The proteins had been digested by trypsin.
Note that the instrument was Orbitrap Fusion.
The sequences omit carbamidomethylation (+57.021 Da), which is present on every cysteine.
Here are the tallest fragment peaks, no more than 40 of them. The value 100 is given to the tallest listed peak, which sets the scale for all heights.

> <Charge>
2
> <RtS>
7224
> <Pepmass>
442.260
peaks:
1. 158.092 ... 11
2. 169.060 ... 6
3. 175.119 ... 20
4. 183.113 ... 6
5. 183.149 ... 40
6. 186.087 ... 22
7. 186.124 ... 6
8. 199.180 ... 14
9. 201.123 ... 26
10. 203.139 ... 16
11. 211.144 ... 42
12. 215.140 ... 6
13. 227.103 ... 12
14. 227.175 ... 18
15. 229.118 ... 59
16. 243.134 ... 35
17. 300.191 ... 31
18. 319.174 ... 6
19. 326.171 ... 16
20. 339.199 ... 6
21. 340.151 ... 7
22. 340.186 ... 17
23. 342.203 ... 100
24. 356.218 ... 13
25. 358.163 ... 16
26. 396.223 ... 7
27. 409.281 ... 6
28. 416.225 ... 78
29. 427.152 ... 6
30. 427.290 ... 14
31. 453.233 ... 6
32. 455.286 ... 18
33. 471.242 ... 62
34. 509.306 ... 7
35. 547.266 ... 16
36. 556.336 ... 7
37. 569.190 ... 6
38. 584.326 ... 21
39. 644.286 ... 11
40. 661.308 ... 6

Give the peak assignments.
b3 342.20, internal-DLLE 471.24, b2 229.12, y3 300.19, a2 201.12, b5 584.33, b4 455.29, internal-LEP 340.19, y2 203.14, a4 427.29, internal-LLE 356.22, a5 556.34

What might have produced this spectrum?
IDLLEPLA
ID confidence: confident

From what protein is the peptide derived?
Adenine deaminase (ade, Q5LM18, Ruegeria pomeroyi), residues 596 to 603.

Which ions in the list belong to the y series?
y2 and y3.

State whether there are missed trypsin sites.
Zero.

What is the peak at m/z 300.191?
The peak at m/z 300.191 belongs to y3, i.e. the last 3 residues (PLA), charge 1+.